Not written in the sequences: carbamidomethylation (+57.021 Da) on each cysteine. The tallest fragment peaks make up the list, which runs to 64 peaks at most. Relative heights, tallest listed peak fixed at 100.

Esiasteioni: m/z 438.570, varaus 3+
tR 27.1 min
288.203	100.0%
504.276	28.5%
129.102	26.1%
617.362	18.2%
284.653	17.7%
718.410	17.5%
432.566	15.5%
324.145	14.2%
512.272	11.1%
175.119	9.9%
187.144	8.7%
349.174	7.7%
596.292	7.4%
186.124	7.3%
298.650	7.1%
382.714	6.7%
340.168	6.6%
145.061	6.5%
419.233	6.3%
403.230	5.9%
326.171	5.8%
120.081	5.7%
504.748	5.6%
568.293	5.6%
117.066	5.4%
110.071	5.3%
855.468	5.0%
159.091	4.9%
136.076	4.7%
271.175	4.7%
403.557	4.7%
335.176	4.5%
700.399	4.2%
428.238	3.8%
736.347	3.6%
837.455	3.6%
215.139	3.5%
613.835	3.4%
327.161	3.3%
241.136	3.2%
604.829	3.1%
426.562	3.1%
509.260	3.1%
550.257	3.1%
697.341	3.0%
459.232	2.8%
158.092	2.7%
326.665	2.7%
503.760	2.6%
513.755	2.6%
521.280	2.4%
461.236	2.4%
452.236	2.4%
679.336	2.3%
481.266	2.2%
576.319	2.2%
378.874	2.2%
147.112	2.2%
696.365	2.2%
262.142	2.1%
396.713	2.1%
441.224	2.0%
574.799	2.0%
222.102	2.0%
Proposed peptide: SGKWHTLTDLR
P(correct): 99%
Modified residues: none
Intensity explained: 74%
Bond coverage: 10 of 10
Precursor neutral mass: 1312.688 Da
Order not fixed by the main ion series: none
Fragment assignments: {"110.071": "immonium H", "117.066": "a2", "145.061": "b2", "158.092": "y1-NH3", "159.091": "immonium W", "175.119": "y1", "186.124": "int GK", "187.144": "int TL-CO", "215.139": "int TL", "271.175": "y2-NH3", "288.203": "y2", "298.650": "b5^2+", "324.145": "int WH", "340.168": "b6-H2O^2+", "349.174": "b6^2+", "396.713": "b7-H2O^2+", "403.230": "y3", "419.233": "y7-H2O^2+", "428.238": "y7^2+", "432.566": "precursor-H2O^3+", "441.224": "b4-H2O", "459.232": "b4", "504.276": "y4", "504.748": "b9-H2O^2+", "509.260": "int GKWH", "512.272": "y8-H2O^2+", "513.755": "b9^2+", "521.280": "y8^2+", "576.319": "y9-H2O^2+", "596.292": "b5", "604.829": "y10-H2O^2+", "613.835": "y10^2+", "617.362": "y5", "679.336": "b6-H2O", "697.341": "b6", "700.399": "y6-H2O", "718.410": "y6", "837.455": "y7-H2O", "855.468": "y7"}

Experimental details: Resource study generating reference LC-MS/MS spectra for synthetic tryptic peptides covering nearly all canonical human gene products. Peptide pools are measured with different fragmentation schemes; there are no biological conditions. Experimental condition: run type: standard. Method used for fragmentation: HCD. No biological sample was used; the peptides were synthesised.